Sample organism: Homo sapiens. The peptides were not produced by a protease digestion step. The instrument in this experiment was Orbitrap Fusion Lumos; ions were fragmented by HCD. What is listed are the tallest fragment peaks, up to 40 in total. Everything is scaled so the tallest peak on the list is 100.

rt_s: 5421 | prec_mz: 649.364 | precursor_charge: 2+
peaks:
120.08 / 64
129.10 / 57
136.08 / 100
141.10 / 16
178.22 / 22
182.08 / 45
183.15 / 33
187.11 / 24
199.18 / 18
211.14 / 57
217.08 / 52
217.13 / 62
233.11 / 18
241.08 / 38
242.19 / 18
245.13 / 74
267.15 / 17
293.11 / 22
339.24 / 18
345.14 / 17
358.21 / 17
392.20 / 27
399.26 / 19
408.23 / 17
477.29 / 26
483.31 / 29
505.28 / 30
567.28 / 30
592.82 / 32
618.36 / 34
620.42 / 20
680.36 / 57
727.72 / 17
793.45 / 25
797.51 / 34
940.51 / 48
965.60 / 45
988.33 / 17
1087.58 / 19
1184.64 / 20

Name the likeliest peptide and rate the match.
- LPFFILKQEY - 99%

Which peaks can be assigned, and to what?
y1 182.08, y4 567.28, y5 680.36, y6 793.45, y7 940.51, y8 1087.58, y9 1184.64, y9^2 592.82, b2 211.14, b3 358.21, b4 505.28, b5 618.36, y2-H2O 293.11, a2 183.15, a4 477.29, internal-PF-CO 217.13, internal-LK 242.19, internal-PF 245.13, internal-PFF 392.20, internal-FFI 408.23, imm F 120.08, imm Y 136.08